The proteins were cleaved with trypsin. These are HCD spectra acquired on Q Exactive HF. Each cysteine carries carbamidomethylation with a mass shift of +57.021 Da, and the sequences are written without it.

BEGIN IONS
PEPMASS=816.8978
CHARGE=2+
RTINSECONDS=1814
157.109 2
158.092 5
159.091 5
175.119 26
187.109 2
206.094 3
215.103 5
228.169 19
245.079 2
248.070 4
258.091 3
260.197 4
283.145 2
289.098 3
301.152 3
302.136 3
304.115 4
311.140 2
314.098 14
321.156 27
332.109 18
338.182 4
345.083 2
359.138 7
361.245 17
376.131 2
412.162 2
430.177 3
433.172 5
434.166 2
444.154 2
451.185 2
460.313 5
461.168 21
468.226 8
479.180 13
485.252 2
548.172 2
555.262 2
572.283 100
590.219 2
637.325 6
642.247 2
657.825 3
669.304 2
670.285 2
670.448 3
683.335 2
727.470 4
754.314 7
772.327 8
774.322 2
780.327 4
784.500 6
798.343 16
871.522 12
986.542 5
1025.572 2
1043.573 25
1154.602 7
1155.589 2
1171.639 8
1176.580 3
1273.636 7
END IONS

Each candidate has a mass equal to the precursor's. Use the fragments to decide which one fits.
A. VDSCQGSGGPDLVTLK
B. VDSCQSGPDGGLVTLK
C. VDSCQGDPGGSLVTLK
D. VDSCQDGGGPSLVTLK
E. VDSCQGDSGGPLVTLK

Best fit: E
Number of matched b and y ions: 9 for A, 8 for B, 10 for C, 9 for D and 13 for E.

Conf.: confident
Fragment ions: a2 at 187.109, b2 at 215.103, y2 at 260.197, b3 at 302.136, y3 at 361.245, internal SCQ at 376.131, b4-H2O at 444.154, y4 at 460.313, b5 at 590.219, y13-NH3++ at 657.825, y6 at 670.448, y7 at 727.470, y8 at 784.500, y9 at 871.522, y10 at 986.542, y11-H2O at 1025.572, y11 at 1043.573, y12-NH3 at 1154.602, y12 at 1171.639